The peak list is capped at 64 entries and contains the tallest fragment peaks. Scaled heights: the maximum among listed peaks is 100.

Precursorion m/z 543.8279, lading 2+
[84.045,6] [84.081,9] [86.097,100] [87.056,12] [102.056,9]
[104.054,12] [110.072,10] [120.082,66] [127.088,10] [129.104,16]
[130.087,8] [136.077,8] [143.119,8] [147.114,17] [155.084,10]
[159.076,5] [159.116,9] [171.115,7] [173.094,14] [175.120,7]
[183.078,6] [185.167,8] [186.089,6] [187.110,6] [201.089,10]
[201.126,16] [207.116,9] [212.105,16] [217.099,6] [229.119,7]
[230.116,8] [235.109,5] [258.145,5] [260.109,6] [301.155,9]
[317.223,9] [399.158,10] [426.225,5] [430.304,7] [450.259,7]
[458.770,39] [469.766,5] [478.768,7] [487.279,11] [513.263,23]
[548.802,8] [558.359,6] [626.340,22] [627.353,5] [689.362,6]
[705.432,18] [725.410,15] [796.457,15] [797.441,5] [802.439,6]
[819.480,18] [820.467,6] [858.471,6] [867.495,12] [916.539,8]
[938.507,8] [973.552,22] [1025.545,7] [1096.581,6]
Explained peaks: 147.114: y1; 317.223: y3; 430.304: y4; 558.359: y5; 705.432: y6; 819.480: y7; 916.539: y8; 458.770: y8++; 973.552: y9; 487.279: y9++; 171.115: b2; 129.104: y1-H2O; 130.087: y1-NH3; 802.439: y7-NH3; 450.259: y8-NH3++; 478.768: y9-NH3++; 143.119: a2; 127.088: GP-CO internal; 155.084: GP internal; 212.105: PN internal; 84.045: imm(Q-NH3); 84.081: imm(K-NH3); 86.097: imm(L/I); 87.056: imm(N); 120.082: imm(F)
Match: IGPNFQLGLK
Chance of being right: 0.99
Competing matches: none in contention
Elemental formula: C51H83N13O13 | Calculated monoisotopic mass: 1085.6233 Da | Error: +16.5 ppm | Matched intensity: 56% | Backbone bonds with an ion: 8 of 9 | Protein: Calponin-3 (CNN3, Q15417) | Position in protein: 44-53 | Protein's organism: Homo sapiens | Precursor neutral mass: 1085.641 Da | Residues the ladder does not order: G8-L9

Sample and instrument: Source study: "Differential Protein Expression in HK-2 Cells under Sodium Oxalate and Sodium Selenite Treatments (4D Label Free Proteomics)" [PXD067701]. The biological material was derived from Homo sapiens. Experimental condition: strain: HK-2; material: cells. The protease used was trypsin. Note that the data were acquired on Q Exactive with HCD fragmentation.